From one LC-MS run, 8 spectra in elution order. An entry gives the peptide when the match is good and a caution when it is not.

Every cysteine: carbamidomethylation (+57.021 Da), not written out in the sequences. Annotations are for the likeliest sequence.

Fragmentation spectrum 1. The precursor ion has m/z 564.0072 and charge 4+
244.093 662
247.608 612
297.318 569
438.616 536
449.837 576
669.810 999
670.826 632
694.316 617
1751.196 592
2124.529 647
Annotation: 694.316 (y6) | 669.810 (y12 2+) | 244.093 (b2)
Likeliest peptide: NEVDTNIESNENSIHESGHK
Probability correct: 60%
Measured neutral mass: 2252.000 Da

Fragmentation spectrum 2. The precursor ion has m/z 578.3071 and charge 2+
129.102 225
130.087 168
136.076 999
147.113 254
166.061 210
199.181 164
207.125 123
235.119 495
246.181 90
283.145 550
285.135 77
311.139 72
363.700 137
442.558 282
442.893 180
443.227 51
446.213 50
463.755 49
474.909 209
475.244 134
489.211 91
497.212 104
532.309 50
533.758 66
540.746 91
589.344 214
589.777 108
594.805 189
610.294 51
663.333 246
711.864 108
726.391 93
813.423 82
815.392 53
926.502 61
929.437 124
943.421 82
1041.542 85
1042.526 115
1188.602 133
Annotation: 147.113 (y1) | 815.392 (y6) | 929.437 (y7) | 1042.526 (y8) | 129.102 (y1-H2O) | 130.087 (y1-NH3) | 199.181 (a2) | 136.076 (imm(Y))
Likeliest peptide: LLNDYLNYK
Probability correct: 45%
Next best: LLNIDYYNK [30%]; ILNKDDFYK [20%]
Another sequence also explains some of the peaks.
Measured neutral mass: 1154.600 Da

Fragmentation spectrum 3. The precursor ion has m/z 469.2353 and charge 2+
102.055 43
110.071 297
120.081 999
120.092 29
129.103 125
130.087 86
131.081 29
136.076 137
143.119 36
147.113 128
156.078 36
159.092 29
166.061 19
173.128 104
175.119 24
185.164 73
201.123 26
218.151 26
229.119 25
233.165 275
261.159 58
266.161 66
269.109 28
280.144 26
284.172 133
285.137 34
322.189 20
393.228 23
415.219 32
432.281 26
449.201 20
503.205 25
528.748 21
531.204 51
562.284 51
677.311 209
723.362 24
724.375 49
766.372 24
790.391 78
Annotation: 147.113 (y1) | 284.172 (y2) | 415.219 (y3) | 562.284 (y4) | 677.311 (y5) | 790.391 (y6) | 261.159 (b2) | 129.103 (y1-H2O) | 130.087 (y1-NH3) | 266.161 (y2-H2O) | 233.165 (a2) | 201.123 (int LD-CO) | 229.119 (int LD) | 269.109 (int MH) | 531.204 (int DFMH) | 110.071 (imm(H)) | 120.081 (imm(F))
Likeliest peptide: FLDFMHK
Probability correct: 99%
Theoretical neutral mass: 936.4528 Da
Precursor mass error: +3.5 ppm
Matched intensity: 75%
Measured neutral mass: 936.456 Da
Order not shown by the fragments: none

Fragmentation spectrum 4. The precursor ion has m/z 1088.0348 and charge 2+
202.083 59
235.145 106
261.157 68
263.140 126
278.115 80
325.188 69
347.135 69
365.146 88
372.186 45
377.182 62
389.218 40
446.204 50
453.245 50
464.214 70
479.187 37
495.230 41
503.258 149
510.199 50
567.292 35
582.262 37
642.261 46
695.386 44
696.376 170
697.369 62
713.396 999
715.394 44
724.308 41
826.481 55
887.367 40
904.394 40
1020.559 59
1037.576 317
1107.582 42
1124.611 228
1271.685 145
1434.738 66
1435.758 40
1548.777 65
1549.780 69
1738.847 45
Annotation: 261.157 (y2) | 389.218 (y3) | 503.258 (y4) | 713.396 (y6) | 826.481 (y7) | 1037.576 (y9) | 1124.611 (y10) | 1271.685 (y11) | 1434.738 (y12) | 1548.777 (y13) | 263.140 (b2) | 377.182 (b3) | 464.214 (b4) | 904.394 (b7) | 372.186 (y3-NH3) | 696.376 (y6-NH3) | 1020.559 (y9-NH3) | 1107.582 (y10-NH3) | 446.204 (b4-H2O) | 887.367 (b7-NH3) | 235.145 (a2) | 202.083 (int NS) | 278.115 (int YN) | 325.188 (int PNI) | 347.135 (int YNS-H2O) | 365.146 (int YNS) | 453.245 (int PLNQ) | 479.187 (int NSYN) | 567.292 (int PLNQN) | 1549.780 (y13 iso1)
Likeliest peptide: VYNSYNYFSPNIPLNQNK
Probability correct: 99%
Theoretical neutral mass: 2174.0433 Da
Precursor mass error: +5.4 ppm
Matched intensity: 89%
Measured neutral mass: 2174.055 Da
Order not shown by the fragments: V1-Y2, P10-N11, P13-L14, N17-K18

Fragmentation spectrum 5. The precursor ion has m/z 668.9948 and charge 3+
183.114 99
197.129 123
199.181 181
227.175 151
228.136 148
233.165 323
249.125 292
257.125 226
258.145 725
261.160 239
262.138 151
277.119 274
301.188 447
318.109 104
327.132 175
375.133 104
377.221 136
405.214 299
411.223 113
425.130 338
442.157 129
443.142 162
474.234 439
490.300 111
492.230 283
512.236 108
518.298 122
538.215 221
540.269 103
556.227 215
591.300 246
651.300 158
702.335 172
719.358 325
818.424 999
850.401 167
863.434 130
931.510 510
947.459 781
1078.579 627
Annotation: 262.138 (y2) | 512.236 (y4) | 863.434 (y7) | 257.125 (b3)
Likeliest peptide: AGQLLEEMGNVTHIYSDK
Probability correct: 60%
Measured neutral mass: 2003.963 Da
Apparently also in the isolation window: SGIFIVQVTEDK, charge 2, m/z 668.36; its peaks: 258.145 (b3) | 405.214 (b4) | 492.230 (y4) | 518.298 (b5) | 591.300 (y5) | 719.358 (y6) | 818.424 (y7) | 931.510 (y8) | 1078.579 (y9)

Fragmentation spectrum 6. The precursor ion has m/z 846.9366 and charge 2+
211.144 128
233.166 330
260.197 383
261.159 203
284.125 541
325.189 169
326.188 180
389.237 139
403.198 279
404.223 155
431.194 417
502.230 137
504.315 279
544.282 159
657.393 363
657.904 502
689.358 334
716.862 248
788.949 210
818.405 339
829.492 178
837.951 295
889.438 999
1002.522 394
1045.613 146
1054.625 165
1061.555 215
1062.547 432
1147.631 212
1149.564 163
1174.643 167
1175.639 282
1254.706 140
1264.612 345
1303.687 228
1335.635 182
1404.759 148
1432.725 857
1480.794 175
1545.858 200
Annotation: 404.223 (y3) | 689.358 (y6) | 818.405 (y7) | 889.438 (y8) | 1002.522 (y9) | 1264.612 (y11) | 1335.635 (y12) | 1432.725 (y13) | 716.862 (y13 2+) | 261.159 (b2) | 544.282 (b5) | 502.230 (y4-NH3) | 233.166 (a2) | 284.125 (int PAD) | 431.194 (int FPAD)
Likeliest peptide: IFPADFIAEGLDQTR
Probability correct: 99%
Theoretical neutral mass: 1691.8519 Da
Precursor mass error: +4.0 ppm
Matched intensity: 49%
Measured neutral mass: 1691.859 Da
Order not shown by the fragments: I1-F2, G10-D12, Q13-R15

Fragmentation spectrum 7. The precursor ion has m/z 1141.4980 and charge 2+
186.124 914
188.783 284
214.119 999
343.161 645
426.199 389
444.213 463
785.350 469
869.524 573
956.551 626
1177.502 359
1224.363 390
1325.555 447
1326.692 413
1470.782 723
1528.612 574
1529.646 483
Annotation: 785.350 (y6) | 1177.502 (y9) | 1528.612 (y12) | 214.119 (b2) | 343.161 (b3) | 444.213 (b4) | 426.199 (b4-H2O) | 186.124 (a2)
Likeliest peptide: NVETFYGFFYNDNFDDFK
Probability correct: 90%
Theoretical neutral mass: 2280.9640 Da
Precursor mass error: +7.6 ppm
Matched intensity: 55%
Measured neutral mass: 2280.981 Da
Order not shown by the fragments: N1-V2, F5-Y6, G7-F9, Y10-D12, N13-K18

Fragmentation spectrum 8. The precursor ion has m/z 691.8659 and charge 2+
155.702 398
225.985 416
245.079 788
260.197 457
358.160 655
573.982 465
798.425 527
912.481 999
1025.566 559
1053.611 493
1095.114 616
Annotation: 912.481 (y7) | 1025.566 (y8) | 245.079 (b2) | 358.160 (b3)
Likeliest peptide: EDILNIFDIYK
Probability correct: 90%
Theoretical neutral mass: 1381.7129 Da
Precursor mass error: +3.1 ppm
Matched intensity: 47%
Measured neutral mass: 1381.717 Da
Order not shown by the fragments: E1-D2, N5-K11

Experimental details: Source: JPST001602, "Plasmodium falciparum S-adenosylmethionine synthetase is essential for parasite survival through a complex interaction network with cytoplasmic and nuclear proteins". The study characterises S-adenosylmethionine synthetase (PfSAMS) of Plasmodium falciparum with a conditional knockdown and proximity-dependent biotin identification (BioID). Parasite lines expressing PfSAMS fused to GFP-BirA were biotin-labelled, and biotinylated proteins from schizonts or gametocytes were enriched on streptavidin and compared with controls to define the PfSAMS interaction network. Experimental condition: organism: Plasmodium falciparum; strain: NF54; extract: streptavidin pull-down of biotinylated proteins; method: nanoLC-MS/MS Orbitrap Exploris 480 DDA positive mode. The protein sample was treated with trypsin for digestion. MS/MS fragmentation: HCD.